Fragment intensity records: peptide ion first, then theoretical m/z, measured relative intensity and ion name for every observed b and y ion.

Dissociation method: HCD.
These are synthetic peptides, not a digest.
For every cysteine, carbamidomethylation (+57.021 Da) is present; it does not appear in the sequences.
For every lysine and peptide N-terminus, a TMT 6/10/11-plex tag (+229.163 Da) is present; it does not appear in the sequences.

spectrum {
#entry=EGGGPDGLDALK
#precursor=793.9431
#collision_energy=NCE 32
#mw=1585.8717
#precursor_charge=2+
Ion m/z      Abund        assignment
359.213      330          b1
376.276      460          y1
416.234      110          b2
473.256      140          b3
489.360      170          y2
530.277      200          b4
560.397      829          y3
614.840      10           y11(2+)
627.330      20           b5
675.424      180          y4
742.357      999          b6
788.508      40           y5
799.378      100          b7
845.529      769          y6
912.462      110          b8
960.556      30           y7
1027.489     649          b9
1057.609     110          y8
1098.526     170          b10
1114.631     70           y9
1171.652     60           y10
1211.611     160          b11
1228.673     230          y11
}

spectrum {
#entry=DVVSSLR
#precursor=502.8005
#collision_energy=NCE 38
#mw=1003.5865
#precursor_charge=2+
Ion m/z      Abund        assignment
175.119      999          y1
288.203      60           y2
345.197      420          b1
375.235      50           y3
444.266      420          b2
462.267      100          y4
543.334      400          b3
561.336      160          y5
630.366      350          b4
660.404      539          y6
717.398      639          b5
830.482      150          b6
}

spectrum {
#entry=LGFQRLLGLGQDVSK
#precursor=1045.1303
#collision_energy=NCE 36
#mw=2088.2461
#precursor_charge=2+
Ion m/z      Abund        assignment
343.254      300          b1
376.276      699          y1
463.308      500          y2
547.344      100          b3
562.376      999          y3
677.403      200          y4
764.446      500          b12(2+)
831.504      200          b5
862.483      200          y6
975.567      100          y7
1032.589     400          y8
1057.672     100          b7
1145.673     200          y9
1258.757     200          y10
1527.885     899          b12
}

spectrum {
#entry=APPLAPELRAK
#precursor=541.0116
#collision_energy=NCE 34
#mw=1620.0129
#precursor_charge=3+
Ion m/z      Abund        assignment
301.207      390          b1
302.211      40           y3(2+)
358.753      619          y4(2+)
376.276      40           y1
398.260      50           b2
447.313      90           y2
471.800      60           y6(2+)
507.319      30           y7(2+)
563.861      20           y8(2+)
587.861      40           b9(2+)
608.397      80           b4
612.387      200          y9(2+)
660.914      999          y10(2+)
679.434      130          b5
716.498      10           y4
905.529      70           b7
942.593      40           y6
1223.767     20           y9
}

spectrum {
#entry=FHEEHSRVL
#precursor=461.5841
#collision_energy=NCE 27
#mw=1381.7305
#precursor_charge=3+
Ion m/z      Abund        assignment
132.102      60           y1
231.170      50           y2
257.652      450          b2(2+)
306.185      849          y5(2+)
322.174      589          b3(2+)
370.706      589          y6(2+)
377.239      220          b1
386.695      959          b4(2+)
387.271      60           y3
435.227      380          y7(2+)
455.224      430          b5(2+)
474.303      929          y4
498.740      60           b6(2+)
503.757      90           y8(2+)
514.298      809          b2
576.791      90           b7(2+)
611.362      999          y5
626.325      50           b8(2+)
643.340      559          b3
740.405      430          y6
772.383      400          b4
869.448      120          y7
}

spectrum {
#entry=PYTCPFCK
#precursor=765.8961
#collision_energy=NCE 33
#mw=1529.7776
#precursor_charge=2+
Ion m/z      Abund        assignment
376.276      260          y1
490.286      340          b2
536.306      230          y2
591.334      300          b3
683.375      100          y3
751.365      470          b4
780.428      999          y4
940.458      350          y5
995.486      90           b6
1041.506     290          y6
1155.516     70           b7
1204.569     70           y7
}

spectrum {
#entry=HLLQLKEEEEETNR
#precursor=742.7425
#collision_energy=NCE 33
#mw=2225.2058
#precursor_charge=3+
Ion m/z      Abund        assignment
175.119      539          y1
289.162      100          y2
361.232      130          b4(2+)
367.229      999          b1
390.210      529          y3
480.313      549          b2
519.252      340          y4
593.397      310          b3
596.403      400          b6(2+)
648.295      280          y5
660.924      410          b7(2+)
696.844      210          y9(2+)
721.456      260          b4
725.445      579          b8(2+)
753.386      320          y10(2+)
777.337      230          y6
789.966      420          b9(2+)
817.415      380          y11(2+)
834.540      90           b5
854.488      519          b10(2+)
873.957      609          y12(2+)
906.380      190          y7
919.009      480          b11(2+)
930.499      919          y13(2+)
969.533      80           b12(2+)
1026.554     480          b13(2+)
}

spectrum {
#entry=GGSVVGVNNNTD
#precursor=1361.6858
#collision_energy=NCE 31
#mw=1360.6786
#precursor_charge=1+
Ion m/z      Abund        assignment
287.192      40           b1
344.213      70           b2
431.245      320          b3
530.314      839          b4
629.382      999          b5
686.403      779          b6
785.472      649          b7
832.380      40           y8
899.515      350          b8
1013.558     230          b9
1127.601     210          b10
1228.648     130          b11
}

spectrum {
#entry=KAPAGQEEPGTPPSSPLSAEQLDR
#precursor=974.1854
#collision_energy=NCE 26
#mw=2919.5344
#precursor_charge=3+
Ion m/z      Abund        assignment
175.119      60           y1
329.736      10           b2(2+)
413.781      20           b4(2+)
506.321      40           b6(2+)
514.772      10           y9(2+)
531.289      30           y4
570.843      110          b7(2+)
587.428      30           b1
635.364      629          b8(2+)
650.331      30           y12(2+)
658.465      40           b2
660.331      10           y5
683.890      60           b9(2+)
698.857      999          y13(2+)
712.401      120          b10(2+)
731.368      20           y6
762.925      799          b11(2+)
811.451      20           b12(2+)
818.400      30           y7
826.418      270          y16(2+)
890.939      10           y17(2+)
903.494      20           b14(2+)
947.010      30           b15(2+)
1011.635     20           b6
1028.537     90           y9
1115.569     30           y10
1140.678     40           b7
1202.601     30           y11
1269.720     180          b8
1299.654     80           y12
1373.719     20           b23(2+)
1396.707     330          y13
1423.795     10           b10
1524.842     130          b11
1554.776     10           y15
1651.829     70           y16
}